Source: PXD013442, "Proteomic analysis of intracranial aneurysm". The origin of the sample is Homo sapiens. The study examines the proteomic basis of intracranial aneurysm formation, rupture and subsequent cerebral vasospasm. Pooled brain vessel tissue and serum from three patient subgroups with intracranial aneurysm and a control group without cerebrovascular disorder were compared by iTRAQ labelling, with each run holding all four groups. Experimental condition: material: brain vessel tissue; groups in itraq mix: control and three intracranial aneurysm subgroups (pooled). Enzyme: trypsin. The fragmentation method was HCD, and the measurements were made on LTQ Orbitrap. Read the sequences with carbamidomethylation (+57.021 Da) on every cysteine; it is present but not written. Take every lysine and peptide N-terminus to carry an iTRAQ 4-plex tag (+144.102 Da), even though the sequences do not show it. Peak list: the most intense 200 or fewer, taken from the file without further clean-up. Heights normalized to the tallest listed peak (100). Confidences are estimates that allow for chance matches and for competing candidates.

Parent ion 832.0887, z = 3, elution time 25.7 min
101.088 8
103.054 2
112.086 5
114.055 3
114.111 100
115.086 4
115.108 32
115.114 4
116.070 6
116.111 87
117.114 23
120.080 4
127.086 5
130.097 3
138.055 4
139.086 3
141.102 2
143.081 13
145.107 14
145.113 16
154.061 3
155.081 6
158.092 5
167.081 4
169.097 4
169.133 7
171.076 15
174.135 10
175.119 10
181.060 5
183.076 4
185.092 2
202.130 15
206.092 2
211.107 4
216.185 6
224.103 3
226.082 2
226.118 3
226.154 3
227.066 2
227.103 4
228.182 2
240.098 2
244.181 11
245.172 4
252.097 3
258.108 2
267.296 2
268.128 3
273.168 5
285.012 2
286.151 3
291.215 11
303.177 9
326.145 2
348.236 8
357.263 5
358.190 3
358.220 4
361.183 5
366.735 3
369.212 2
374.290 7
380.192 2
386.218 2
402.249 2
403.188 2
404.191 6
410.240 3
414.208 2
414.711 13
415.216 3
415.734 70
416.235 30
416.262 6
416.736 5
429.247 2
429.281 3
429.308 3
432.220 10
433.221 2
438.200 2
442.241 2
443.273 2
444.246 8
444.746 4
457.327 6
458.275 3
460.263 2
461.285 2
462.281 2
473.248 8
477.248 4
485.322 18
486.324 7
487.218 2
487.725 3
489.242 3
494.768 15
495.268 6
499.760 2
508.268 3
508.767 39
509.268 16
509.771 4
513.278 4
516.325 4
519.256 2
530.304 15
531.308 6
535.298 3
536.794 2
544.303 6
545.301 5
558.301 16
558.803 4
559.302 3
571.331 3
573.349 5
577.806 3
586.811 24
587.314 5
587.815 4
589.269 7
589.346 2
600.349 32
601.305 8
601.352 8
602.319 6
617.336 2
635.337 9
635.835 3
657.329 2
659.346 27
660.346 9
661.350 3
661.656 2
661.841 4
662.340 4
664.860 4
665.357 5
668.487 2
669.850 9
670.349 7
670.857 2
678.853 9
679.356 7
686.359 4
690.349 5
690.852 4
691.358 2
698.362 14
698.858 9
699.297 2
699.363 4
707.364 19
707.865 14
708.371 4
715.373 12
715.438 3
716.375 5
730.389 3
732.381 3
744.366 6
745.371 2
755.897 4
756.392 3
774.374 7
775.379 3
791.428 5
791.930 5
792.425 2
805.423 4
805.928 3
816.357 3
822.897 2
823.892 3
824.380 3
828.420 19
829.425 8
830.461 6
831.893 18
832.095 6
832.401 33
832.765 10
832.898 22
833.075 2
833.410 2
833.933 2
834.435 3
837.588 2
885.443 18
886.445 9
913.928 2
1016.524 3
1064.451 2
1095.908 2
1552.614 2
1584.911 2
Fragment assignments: 112.086 -> Imm-R-NH3; 114.111 -> reporter ion; 115.108 -> reporter ion; 115.114 -> reporter ion; 116.111 -> reporter ion; 117.114 -> reporter ion; 127.086 -> internal GP-CO; 143.081 -> internal P(+15.99)G-CO; 155.081 -> internal GP; 158.092 -> y1-NH3; 171.076 -> internal P(+15.99)G; 174.135 -> a1; 175.119 -> y1; 185.092 -> internal AP(+15.99); 202.130 -> b1; 227.103 -> internal P(+15.99)P(+15.99); 240.098 -> internal AGE-H2O; 245.172 -> a2; 258.108 -> internal AGE; 273.168 -> b2; 286.151 -> y2-H2O; 358.190 -> y7(2+); 358.220 -> b5(2+); 361.183 -> y3; 386.218 -> b3; 414.208 -> y4-H2O; 414.711 -> y8(2+); 415.216 -> y8(2+) M+1; 415.734 -> b6(2+); 416.235 -> b6(2+) M+1; 416.736 -> b6(2+) M+2; 432.220 -> y4; 433.221 -> y4 M+1; 443.273 -> internal P(+15.99)GK; 444.246 -> b7(2+); 444.746 -> b7(2+) M+1; 499.760 -> b8-H2O(2+); 508.767 -> b8(2+); 509.268 -> b8(2+) M+1; 509.771 -> b8(2+) M+2; 558.301 -> b9(2+); 558.803 -> b9(2+) M+1; 559.302 -> b9(2+) M+2; 577.806 -> b10-H2O(2+); 586.811 -> b10(2+); 587.314 -> b10(2+) M+1; 587.815 -> b10(2+) M+2; 635.337 -> b11(2+); 635.835 -> b11(2+) M+1; 661.841 -> y14(2+); 662.340 -> y14(2+) M+1; 669.850 -> b12-H2O(2+); 670.349 -> b12-H2O(2+) M+1; 678.853 -> b12(2+); 679.356 -> b12(2+) M+1; 690.349 -> y15(2+); 690.852 -> y15(2+) M+1; 691.358 -> y15(2+) M+2; 698.362 -> b13-H2O(2+); 698.858 -> b13-H2O(2+) M+1; 699.363 -> b13-H2O(2+) M+2; 707.364 -> b13(2+); 707.865 -> b13(2+) M+1; 708.371 -> b13(2+) M+2; 715.373 -> y7; 715.438 -> b5; 716.375 -> y7 M+1; 744.366 -> internal P(+15.99)GKDGE; 745.371 -> internal P(+15.99)GKDGE M+1; 755.897 -> b14(2+); 756.392 -> b14(2+) M+1; 805.423 -> b15(2+); 805.928 -> b15(2+) M+1; 828.420 -> y8; 829.425 -> y8 M+1; 830.461 -> b6; 832.095 -> p(3+); 833.933 -> b16(2+); 834.435 -> b16(2+) M+1; 885.443 -> y9; 886.445 -> y9 M+1; 1016.524 -> b8
Match: GAP(+15.99)GKDGEVGPSGPVGP(+15.99)P(+15.99)GLAGER
ID confidence: possible
Other candidates: -
Neutral mass: 2493.244 Da